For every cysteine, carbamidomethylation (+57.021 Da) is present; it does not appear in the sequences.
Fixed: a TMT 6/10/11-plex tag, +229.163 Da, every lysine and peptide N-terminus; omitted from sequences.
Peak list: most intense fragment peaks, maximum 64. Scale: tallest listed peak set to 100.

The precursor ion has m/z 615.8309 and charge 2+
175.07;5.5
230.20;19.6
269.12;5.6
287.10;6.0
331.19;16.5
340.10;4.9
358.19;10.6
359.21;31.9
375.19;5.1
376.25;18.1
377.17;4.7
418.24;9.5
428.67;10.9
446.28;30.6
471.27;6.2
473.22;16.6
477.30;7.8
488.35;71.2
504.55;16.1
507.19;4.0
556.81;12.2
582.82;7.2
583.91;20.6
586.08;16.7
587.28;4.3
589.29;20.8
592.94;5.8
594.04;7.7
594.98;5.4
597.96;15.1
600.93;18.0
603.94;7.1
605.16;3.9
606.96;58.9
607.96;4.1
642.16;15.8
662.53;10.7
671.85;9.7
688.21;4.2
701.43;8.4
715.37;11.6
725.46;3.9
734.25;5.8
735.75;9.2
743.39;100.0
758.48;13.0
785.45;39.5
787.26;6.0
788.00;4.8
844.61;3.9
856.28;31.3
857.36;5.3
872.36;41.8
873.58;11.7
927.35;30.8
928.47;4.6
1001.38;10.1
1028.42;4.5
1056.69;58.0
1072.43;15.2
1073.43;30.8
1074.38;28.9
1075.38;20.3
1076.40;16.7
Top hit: ESPAELAER
Conf.: 0.99
Modified residues: only the fixed ones
Monoisotopic mass: 1229.6455 Da
Mass error: +1.4 ppm
Bonds covered: 7 of 8
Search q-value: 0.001
Source protein: Protein EFR3 homolog B (EFR3B, Q9Y2G0)
Position in protein: 226-234
Order taken from the database: A4-E5
Identified fragments: 175.07: y1 +R | 375.19: y3 +AE | 488.35: y4 +L | 688.21: y6 +AE | 785.45: y7 +P | 872.36: y8 +S | 359.21: b1 +E | 446.28: b2 +S | 743.39: b5 +PAE | 856.28: b6 +L | 927.35: b7 +A | 1056.69: b8 +E | 287.10: y2-NH3 | 358.19: y3-NH3 | 471.27: y4-NH3 | 725.46: b5-H2O | 331.19: a1 | 418.24: a2 | 715.37: a5 | 606.96: parent-H2O²⁺ | 857.36: b6 isotope | 928.47: b7 isotope

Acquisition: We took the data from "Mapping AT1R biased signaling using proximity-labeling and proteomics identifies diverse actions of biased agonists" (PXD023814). The biological source of the sample is Homo sapiens. Sample conditions: material: cells (streptavidin-enriched proximity-labeled proteins); genotype: doxycycline-inducible AT1R-APEX overexpression; extract: biotin-streptavidin enrichment; method: TMT multiplexed labeling, Orbitrap. Peptides were produced with trypsin as the protease. The fragmentation method was CID. Fragment m/z values are accurate only to about 0.5.